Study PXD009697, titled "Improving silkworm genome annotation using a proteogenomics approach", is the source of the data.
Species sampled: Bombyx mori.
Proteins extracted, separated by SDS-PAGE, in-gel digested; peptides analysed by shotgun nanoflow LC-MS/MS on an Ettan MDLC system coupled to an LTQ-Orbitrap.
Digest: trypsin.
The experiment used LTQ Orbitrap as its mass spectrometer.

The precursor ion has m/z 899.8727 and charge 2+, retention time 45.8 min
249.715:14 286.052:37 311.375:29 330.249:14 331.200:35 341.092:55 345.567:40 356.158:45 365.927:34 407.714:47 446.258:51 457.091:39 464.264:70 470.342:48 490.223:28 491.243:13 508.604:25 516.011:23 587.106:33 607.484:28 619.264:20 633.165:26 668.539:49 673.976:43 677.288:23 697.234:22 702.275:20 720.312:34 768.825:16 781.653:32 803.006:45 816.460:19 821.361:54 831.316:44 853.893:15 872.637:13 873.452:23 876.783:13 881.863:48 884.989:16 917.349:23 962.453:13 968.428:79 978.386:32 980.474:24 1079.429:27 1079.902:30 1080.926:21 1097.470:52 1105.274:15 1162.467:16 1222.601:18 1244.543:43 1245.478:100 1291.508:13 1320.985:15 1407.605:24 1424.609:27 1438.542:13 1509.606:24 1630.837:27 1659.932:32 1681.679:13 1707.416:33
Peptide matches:
  DFQ(deam)YFEFTTEEADR: 98%
Modifications: deamidation on Q3
Molecular formula: C81H107N17O30
Mass error: -3.4 ppm
Matched intensity: 26%
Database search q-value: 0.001
Protein match: Apolipophorins (A0A8R2AKU9)
Protein positions: 2317-2330
Order taken from the database: D1-F2, E11-A12, D13-R14
Fragment matches: y4 (490.223) | y5 (619.264) | b5 (702.275) | y6 (720.312) | y12++ (768.825) | y7 (821.361) | b6 (831.316) | y8 (968.428) | b7 (978.386) | b8 (1079.429) | y9 (1097.470) | b9-H2O (1162.467) | y10 (1244.543) | b10-H2O (1291.508) | y11 (1407.605) | b12 (1509.606)